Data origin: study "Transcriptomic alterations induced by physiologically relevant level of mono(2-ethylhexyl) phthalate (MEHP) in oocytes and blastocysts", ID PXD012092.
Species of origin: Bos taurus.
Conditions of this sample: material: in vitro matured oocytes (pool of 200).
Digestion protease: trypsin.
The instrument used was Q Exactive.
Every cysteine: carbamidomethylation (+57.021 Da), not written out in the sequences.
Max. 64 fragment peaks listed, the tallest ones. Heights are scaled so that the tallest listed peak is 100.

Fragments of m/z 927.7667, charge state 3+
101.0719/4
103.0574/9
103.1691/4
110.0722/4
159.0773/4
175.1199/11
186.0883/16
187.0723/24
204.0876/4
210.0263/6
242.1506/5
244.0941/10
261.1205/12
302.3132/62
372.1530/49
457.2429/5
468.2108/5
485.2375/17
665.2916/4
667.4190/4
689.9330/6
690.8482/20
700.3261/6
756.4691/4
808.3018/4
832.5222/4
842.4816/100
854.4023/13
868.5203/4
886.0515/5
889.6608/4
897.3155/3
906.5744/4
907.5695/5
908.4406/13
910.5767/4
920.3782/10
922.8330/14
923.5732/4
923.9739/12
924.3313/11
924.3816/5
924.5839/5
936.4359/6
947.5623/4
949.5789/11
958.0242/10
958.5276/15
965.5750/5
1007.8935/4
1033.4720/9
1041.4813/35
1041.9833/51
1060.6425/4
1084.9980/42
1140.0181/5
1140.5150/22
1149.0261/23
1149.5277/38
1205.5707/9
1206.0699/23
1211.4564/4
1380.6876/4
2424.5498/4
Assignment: DAGQIQSPNYPDDYRPSKECVWR
How sure: 90%
PTMs: only the fixed ones
Formula: C120H177N35O40S
Calculated monoisotopic mass: 2780.2613 Da
Mass error: +6.1 ppm
Explained intensity: 50%
Protein's organism: Bos taurus
Measured neutral mass: 2780.278 Da
What each peak is:
101.0719/4 immonium Q
103.0574/9 ?
103.1691/4 ?
110.0722/4 ?
159.0773/4 a_2
175.1199/11 y_1
186.0883/16 ?
187.0723/24 b_2
204.0876/4 ?
210.0263/6 ?
242.1506/5 ?
244.0941/10 b_3
261.1205/12 ?
302.3132/62 ?
372.1530/49 b_4
457.2429/5 a_5
468.2108/5 b_5-NH3
485.2375/17 b_5
665.2916/4 ?
667.4190/4 ?
689.9330/6 ?
690.8482/20 y_10++
700.3261/6 b_7
756.4691/4 ?
808.3018/4 ?
832.5222/4 ?
842.4816/100 ?
854.4023/13 y_13++
868.5203/4 ?
886.0515/5 ?
889.6608/4 ?
897.3155/3 ?
906.5744/4 ?
907.5695/5 ?
908.4406/13 ?
910.5767/4 ?
920.3782/10 ?
922.8330/14 ?
923.5732/4 ?
923.9739/12 ?
924.3313/11 ?
924.3816/5 ?
924.5839/5 ?
936.4359/6 ?
947.5623/4 ?
949.5789/11 ?
958.0242/10 ?
958.5276/15 ?
965.5750/5 ?
1007.8935/4 ?
1033.4720/9 ?
1041.4813/35 y_16++
1041.9833/51 y_16++ iso1
1060.6425/4 ?
1084.9980/42 y_17++
1140.0181/5 y_18-H2O++
1140.5150/22 y_18-NH3++
1149.0261/23 y_18++
1149.5277/38 y_18++ iso1
1205.5707/9 y_19++
1206.0699/23 y_19++ iso1
1211.4564/4 ?
1380.6876/4 y_10
2424.5498/4 ?